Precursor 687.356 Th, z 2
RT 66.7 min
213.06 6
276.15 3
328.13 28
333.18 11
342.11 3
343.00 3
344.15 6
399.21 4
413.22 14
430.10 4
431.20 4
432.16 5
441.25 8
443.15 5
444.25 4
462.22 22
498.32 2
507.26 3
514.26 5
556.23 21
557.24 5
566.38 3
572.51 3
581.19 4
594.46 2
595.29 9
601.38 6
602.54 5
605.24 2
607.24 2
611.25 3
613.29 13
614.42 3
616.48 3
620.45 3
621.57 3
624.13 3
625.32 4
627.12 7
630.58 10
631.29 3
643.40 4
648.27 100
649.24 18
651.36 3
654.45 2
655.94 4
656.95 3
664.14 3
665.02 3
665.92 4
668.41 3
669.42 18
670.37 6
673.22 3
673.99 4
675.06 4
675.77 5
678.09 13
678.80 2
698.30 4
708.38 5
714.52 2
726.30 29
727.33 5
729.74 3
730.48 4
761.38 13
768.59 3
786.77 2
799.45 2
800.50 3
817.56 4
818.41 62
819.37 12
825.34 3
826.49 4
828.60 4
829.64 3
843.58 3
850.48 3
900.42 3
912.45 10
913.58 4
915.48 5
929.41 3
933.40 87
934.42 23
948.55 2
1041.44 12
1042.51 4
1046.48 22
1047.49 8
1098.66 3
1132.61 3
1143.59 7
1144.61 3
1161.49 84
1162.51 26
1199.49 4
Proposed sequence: IVDIDGIWEGTR 99%
Calculated monoisotopic mass: 1372.6987 Da
Share of listed intensity explained: 74%
Bond coverage: 10 of 11
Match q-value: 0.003
Measured neutral mass: 1372.697 Da
Peaks accounted for: b2 213.06 | y2 276.15 | b3 328.13 | y3 333.18 | a4 413.22 | b4 441.25 | y4 462.22 | b5 556.23 | b5 isotope 557.24 | b6-H2O 595.29 | b6 613.29 | b6 isotope 614.42 | y5 648.27 | y5 isotope 649.24 | precursor-H2O++ 678.09 | b7-H2O 708.38 | b7 726.30 | b7 isotope 727.33 | y6 761.38 | y7 818.41 | y7 isotope 819.37 | b8 912.45 | b8 isotope 913.58 | y8-H2O 915.48 | y8 933.40 | y8 isotope 934.42 | b9 1041.44 | b9 isotope 1042.51 | y9 1046.48 | y9 isotope 1047.49 | y10-H2O 1143.59 | y10-H2O isotope 1144.61 | y10 1161.49 | y10 isotope 1162.51 | b11 1199.49

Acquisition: Digested with trypsin. Measured on LTQ Orbitrap Velos (CID). Expect fragment mass errors of up to 0.5 m/z.